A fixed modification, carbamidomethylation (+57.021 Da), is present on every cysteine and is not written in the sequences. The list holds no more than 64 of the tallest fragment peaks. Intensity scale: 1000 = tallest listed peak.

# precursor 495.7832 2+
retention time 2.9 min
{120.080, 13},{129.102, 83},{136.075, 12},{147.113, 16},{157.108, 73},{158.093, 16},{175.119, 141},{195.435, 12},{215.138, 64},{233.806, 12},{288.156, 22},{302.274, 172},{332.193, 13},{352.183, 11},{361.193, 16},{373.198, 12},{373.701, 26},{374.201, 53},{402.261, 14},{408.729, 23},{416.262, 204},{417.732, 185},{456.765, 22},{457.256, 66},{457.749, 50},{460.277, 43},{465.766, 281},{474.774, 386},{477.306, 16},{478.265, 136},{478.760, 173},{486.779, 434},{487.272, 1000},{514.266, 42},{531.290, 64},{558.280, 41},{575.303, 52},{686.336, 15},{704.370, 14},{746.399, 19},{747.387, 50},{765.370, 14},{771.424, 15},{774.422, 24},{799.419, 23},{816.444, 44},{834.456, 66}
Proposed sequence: RFRDQIR (high)
Elemental formula: C42H71N17O11
Error: -0.0 ppm
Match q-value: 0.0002
Source protein: Basement membrane-specific heparan sulfate proteoglycan core protein (HSPG2, P98160)
Position in protein: 535-541
Taxon: Homo sapiens
Observed mass: 989.552 Da
Order not fixed by the main ion series: F2-R3
Identified fragments: 487.272 -> precursor-NH3++, 486.779 -> precursor-H2O++, 416.262 -> y3+, 417.732 -> y6++, 175.119 -> y1+, 157.108 -> y1-H2O+, 834.456 -> y6+, 531.290 -> y4+, 575.303 -> b4+, 816.444 -> b6+, 460.277 -> b3+, 514.266 -> y4-NH3+, 558.280 -> b4-NH3+, 799.419 -> b6-NH3+, 408.729 -> b6++, 288.156 -> b4++, 158.093 -> y1-NH3+, 686.336 -> b5-NH3+, 120.080 -> imm. F, 352.183 -> b5++

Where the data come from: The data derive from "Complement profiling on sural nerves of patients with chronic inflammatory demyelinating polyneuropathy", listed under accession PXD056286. Material from Homo sapiens was analysed. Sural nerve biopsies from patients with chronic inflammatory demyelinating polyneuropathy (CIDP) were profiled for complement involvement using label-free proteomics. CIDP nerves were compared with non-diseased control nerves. Sample details: material: sural nerve. Enzyme: trypsin. Instrument: Q Exactive HF (fragmentation by HCD).